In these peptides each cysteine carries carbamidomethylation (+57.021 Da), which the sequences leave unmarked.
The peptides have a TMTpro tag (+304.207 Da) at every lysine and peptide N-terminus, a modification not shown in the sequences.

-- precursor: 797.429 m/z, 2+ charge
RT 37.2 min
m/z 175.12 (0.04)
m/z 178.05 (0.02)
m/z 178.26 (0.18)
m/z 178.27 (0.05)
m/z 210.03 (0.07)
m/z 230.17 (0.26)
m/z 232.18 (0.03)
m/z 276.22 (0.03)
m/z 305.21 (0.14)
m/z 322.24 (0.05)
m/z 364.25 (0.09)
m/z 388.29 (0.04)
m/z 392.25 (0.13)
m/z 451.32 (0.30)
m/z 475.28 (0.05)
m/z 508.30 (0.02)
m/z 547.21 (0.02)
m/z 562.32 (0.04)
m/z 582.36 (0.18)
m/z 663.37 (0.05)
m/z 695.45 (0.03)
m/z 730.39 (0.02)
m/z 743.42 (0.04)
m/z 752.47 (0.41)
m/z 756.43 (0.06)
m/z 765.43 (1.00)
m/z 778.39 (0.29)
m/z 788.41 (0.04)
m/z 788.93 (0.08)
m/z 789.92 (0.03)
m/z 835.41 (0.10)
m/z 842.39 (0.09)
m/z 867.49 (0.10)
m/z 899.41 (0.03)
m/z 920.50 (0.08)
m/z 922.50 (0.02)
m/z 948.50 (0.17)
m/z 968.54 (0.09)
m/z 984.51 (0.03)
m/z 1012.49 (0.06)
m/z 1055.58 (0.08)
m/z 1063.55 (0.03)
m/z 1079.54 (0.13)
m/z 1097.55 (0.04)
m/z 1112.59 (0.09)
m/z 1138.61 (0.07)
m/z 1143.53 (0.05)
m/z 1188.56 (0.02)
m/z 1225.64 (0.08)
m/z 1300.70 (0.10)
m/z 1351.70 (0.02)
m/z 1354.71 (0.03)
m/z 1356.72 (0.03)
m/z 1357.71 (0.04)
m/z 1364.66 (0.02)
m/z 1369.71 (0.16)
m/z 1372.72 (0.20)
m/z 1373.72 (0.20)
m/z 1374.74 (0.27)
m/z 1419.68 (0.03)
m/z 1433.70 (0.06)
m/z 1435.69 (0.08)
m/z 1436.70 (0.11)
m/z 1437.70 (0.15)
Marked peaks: y1+ at 451.32 | y2+ at 582.36 | y3+ at 695.45 | y4+ at 752.47 | y5+ at 867.49 | y6+ at 968.54 | y7+ at 1055.58 | b1+ at 392.25 | b5+ at 842.39 | b6+ at 899.41 | b7+ at 1012.49 | b8+ at 1143.53 | y8-CH4SO+ at 1138.61 | b2-CH4SO+ at 475.28 | b3-CH4SO+ at 562.32 | b4-CH4SO+ at 663.37 | b5-CH4SO+ at 778.39 | b6-CH4SO+ at 835.41 | b7-CH4SO+ at 948.50 | b8-CH4SO+ at 1079.54 | a1+ at 364.25 | a7+ at 984.51 | p-CH4SO++ at 765.43 | whole tag at 305.21
Peptide candidates:
- SM(+15.99)STDGLMK | 99%
Modifications: oxidation on M2; Molecular formula: C54[13C]14H118N12[15N]4O22S2; Matched intensity: 56%; Bonds covered: 8 of 8; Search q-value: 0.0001; From protein: Citrate synthase, mitochondrial (Cs, Q9CZU6); Protein positions: 451-459; Species: Mus musculus; Measured neutral mass: 1592.843 Da

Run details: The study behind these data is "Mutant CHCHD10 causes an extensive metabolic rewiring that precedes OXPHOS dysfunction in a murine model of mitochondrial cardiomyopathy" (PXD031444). Sample source (organism): Mus musculus. The sample: material: heart. Proteins were subjected to digestion with trypsin. Instrument: Orbitrap Fusion Lumos; fragmentation: HCD.